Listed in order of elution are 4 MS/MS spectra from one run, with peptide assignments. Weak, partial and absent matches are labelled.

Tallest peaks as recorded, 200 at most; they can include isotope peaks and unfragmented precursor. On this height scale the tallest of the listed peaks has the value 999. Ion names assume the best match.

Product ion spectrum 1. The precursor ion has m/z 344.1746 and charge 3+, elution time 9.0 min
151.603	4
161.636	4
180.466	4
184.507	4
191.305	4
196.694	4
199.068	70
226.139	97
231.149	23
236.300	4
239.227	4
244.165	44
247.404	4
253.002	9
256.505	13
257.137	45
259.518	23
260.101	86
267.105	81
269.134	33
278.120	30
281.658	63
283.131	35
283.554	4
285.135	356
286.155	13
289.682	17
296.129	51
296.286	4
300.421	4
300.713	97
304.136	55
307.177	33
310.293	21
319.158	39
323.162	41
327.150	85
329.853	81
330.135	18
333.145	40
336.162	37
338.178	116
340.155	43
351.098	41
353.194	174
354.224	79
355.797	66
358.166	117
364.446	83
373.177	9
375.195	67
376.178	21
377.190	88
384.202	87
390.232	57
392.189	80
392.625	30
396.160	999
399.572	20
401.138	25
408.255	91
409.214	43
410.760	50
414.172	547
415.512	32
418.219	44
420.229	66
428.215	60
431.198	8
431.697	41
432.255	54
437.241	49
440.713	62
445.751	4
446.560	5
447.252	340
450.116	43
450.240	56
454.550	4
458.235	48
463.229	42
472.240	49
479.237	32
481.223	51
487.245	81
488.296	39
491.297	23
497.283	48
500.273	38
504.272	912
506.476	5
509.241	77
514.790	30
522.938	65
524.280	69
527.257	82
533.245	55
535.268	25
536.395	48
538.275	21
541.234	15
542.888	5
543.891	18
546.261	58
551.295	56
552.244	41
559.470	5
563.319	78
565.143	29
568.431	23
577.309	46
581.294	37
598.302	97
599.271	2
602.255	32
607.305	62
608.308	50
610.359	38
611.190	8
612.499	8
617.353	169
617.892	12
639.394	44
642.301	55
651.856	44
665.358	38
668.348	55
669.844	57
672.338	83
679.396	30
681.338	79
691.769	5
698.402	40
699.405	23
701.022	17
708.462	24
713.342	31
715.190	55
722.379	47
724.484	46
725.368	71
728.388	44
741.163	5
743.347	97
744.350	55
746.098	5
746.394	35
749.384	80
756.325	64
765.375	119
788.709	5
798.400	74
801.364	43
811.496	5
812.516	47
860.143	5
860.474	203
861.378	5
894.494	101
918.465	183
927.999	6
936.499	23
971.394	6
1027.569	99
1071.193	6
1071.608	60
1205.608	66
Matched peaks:
m/z 390.23: y3 +DKK
m/z 447.25: y4 +G
m/z 504.27: y5 +G
m/z 617.35: y6 +L
m/z 746.39: y7 +E
m/z 285.14: b2 +HF
m/z 414.17: b3 +E
m/z 527.26: b4 +L
m/z 756.33: b7 +GGD
m/z 487.25: y5-NH3
m/z 728.39: y7-H2O
m/z 396.16: b3-H2O
m/z 509.24: b4-H2O
m/z 257.14: a2
m/z 338.18: prec-H2O^3+
m/z 358.17: int GGDK
Leading candidate: HFELGGDKK, 0.85; none of these, 0.15

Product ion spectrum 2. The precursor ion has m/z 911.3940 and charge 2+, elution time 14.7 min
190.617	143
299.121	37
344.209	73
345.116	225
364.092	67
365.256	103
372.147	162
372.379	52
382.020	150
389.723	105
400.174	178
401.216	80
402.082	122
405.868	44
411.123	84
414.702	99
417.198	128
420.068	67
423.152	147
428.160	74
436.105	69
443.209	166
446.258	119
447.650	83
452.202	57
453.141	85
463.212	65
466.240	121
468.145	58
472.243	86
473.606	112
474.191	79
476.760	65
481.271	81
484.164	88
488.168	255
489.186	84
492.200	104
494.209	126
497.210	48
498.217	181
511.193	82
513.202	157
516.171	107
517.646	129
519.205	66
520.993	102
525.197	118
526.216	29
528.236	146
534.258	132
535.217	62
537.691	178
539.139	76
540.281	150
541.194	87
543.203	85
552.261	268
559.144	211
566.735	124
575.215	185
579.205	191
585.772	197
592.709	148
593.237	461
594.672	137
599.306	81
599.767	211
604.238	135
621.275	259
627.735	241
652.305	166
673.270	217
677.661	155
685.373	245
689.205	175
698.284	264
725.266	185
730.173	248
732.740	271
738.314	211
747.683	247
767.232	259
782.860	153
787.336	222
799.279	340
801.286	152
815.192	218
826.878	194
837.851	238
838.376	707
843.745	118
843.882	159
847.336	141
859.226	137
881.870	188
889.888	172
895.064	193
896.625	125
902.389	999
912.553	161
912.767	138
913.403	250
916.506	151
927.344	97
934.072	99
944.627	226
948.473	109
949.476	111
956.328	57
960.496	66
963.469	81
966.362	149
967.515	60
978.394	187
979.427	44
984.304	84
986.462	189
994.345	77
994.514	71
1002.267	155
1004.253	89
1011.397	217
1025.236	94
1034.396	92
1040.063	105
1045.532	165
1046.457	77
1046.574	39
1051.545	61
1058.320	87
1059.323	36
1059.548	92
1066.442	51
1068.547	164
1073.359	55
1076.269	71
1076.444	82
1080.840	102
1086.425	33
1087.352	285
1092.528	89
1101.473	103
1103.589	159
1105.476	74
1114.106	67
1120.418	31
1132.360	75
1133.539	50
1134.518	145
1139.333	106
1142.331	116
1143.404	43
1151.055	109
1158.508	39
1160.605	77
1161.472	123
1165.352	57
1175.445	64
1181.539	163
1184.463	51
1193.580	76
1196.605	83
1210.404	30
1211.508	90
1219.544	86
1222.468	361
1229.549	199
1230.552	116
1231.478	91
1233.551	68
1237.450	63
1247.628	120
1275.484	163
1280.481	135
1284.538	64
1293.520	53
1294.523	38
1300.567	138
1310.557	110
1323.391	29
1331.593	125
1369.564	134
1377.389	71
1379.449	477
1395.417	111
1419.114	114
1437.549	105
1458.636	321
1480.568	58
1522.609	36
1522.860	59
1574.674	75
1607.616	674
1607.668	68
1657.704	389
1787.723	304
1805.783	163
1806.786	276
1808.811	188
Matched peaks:
m/z 492.20: y4
m/z 593.24: y5 +T
m/z 1293.52: y11
m/z 1607.62: y13 +WQ
m/z 401.22: b3 +LTW
m/z 685.37: b5 +QR
m/z 986.46: b8 +DGE
m/z 1101.47: b9 +D
m/z 1229.55: b10 +Q
m/z 1458.64: b12 +TQ
m/z 787.34: b13^2+ +D
m/z 837.85: b14^2+ +T
m/z 474.19: y4-H2O
m/z 575.22: y5-H2O
m/z 1275.48: y11-H2O
m/z 1211.51: b10-H2O
m/z 1657.70: b14-NH3
m/z 902.39: prec-H2O^2+
m/z 1230.55: b10 M+1
m/z 1294.52: y11 M+1
Leading candidate: LTWQRDGEDQTQDTE, 0.65; none of these, 0.35

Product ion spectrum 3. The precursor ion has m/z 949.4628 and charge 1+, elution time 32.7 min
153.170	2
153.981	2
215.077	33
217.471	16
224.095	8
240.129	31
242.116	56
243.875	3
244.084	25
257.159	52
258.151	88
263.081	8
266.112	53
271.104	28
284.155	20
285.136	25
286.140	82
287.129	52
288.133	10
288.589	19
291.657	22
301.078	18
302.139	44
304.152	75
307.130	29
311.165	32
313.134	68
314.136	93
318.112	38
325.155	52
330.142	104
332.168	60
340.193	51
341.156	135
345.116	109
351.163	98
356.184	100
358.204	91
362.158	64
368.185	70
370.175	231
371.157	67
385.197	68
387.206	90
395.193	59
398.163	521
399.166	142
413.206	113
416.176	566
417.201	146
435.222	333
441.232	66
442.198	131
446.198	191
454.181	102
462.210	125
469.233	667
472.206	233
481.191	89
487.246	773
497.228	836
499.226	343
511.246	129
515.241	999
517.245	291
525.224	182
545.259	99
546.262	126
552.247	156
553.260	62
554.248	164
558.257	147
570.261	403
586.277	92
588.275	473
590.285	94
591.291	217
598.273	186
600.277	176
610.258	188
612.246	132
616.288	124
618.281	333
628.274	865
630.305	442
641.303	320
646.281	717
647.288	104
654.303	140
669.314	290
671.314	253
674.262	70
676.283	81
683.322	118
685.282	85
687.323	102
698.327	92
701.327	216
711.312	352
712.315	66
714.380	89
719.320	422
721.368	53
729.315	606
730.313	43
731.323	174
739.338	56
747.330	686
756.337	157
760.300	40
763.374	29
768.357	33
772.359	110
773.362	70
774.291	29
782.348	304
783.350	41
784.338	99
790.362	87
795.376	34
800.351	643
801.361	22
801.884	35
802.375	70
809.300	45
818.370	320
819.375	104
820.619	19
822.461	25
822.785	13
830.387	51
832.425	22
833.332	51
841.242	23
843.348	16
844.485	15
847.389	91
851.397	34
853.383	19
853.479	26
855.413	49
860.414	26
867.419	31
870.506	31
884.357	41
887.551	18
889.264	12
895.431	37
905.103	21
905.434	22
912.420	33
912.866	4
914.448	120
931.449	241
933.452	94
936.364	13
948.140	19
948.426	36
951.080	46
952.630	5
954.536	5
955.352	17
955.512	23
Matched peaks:
m/z 435.22: y4
m/z 302.14: b3 +ETA
m/z 416.18: b5 +GG
m/z 515.24: b6 +V
m/z 646.28: b7 +M
m/z 747.33: b8 +T
m/z 818.37: b9 +A
m/z 398.16: b5-H2O
m/z 497.23: b6-H2O
m/z 628.27: b7-H2O
m/z 729.32: b8-H2O
m/z 800.35: b9-H2O
m/z 487.25: a6
m/z 618.28: a7
m/z 790.36: a9
m/z 931.45: prec-H2O
m/z 287.13: int TAGG
m/z 288.13: int GVM
m/z 399.17: b5-H2O M+1
m/z 647.29: b7 M+1
m/z 730.31: b8-H2O M+1
m/z 801.36: b9-H2O M+1
m/z 819.38: b9 M+1
Leading candidate: ETAGGVMTAL, 0.95

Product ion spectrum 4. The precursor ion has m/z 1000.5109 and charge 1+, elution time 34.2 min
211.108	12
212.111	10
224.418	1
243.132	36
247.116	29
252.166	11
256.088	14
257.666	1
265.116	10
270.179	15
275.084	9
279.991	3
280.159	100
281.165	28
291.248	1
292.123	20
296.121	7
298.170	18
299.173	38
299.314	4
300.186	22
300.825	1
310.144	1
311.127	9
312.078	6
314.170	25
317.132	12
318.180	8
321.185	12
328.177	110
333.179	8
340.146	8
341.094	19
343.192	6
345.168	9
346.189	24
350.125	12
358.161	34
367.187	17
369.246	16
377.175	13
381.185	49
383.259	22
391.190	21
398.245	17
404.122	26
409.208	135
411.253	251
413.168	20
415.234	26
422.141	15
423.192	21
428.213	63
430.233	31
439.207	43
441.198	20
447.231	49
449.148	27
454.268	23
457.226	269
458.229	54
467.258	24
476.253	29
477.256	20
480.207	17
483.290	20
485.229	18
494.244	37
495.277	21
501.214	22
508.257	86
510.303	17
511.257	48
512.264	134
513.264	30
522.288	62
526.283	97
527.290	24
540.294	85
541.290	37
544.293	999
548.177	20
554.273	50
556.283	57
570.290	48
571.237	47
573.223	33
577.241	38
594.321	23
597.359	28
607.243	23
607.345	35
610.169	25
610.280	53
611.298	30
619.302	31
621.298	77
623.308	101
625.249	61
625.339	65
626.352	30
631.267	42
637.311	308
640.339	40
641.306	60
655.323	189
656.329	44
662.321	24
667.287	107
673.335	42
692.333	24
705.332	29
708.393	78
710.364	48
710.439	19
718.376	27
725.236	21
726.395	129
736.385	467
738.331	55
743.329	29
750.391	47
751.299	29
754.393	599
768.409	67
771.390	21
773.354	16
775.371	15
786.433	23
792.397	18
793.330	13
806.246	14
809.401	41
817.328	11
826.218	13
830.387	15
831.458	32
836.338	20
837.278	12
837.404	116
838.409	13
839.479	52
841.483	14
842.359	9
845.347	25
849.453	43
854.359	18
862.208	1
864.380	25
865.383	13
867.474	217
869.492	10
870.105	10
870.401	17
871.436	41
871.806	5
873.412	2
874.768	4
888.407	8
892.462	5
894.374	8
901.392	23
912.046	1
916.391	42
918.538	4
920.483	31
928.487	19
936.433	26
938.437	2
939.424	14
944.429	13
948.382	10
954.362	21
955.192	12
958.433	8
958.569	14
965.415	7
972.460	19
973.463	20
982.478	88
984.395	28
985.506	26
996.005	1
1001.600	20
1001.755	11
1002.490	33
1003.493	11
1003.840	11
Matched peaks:
m/z 346.19: y3 +VID
m/z 544.29: y5 +PT
m/z 673.34: y6 +E
m/z 328.18: b3 +VDL
m/z 457.23: b4 +E
m/z 554.27: b5 +P
m/z 655.32: b6 +T
m/z 754.39: b7 +V
m/z 867.47: b8 +I
m/z 526.28: y5-H2O
m/z 768.41: y7-H2O
m/z 439.21: b4-H2O
m/z 637.31: b6-H2O
m/z 736.39: b7-H2O
m/z 849.45: b8-H2O
m/z 300.19: a3
m/z 726.40: a7
m/z 839.48: a8
m/z 243.13: int LE
m/z 280.16: int PTV-H2O
m/z 298.17: int PTV
m/z 340.15: int DLE-H2O
m/z 358.16: int DLE
m/z 411.25: int PTVI
m/z 281.17: int PTV-H2O M+1
m/z 458.23: b4 M+1
m/z 527.29: y5-H2O M+1
m/z 656.33: b6 M+1
Leading candidate: VDLEPTVID, 0.98

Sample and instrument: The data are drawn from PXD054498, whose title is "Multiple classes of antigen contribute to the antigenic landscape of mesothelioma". The sample was sourced from Homo sapiens. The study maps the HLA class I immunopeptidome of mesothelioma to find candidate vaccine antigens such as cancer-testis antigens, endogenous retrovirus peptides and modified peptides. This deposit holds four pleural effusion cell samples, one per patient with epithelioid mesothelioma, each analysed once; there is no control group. The sample: material: pleural effusion cells; clinical group: epithelioid malignant pleural mesothelioma; extract: HLA class I peptides (W6/32 immunoprecipitation). No protease step here; the peptides were measured undigested. Tandem mass spectra were obtained on Bruker Daltonics timsTOF series.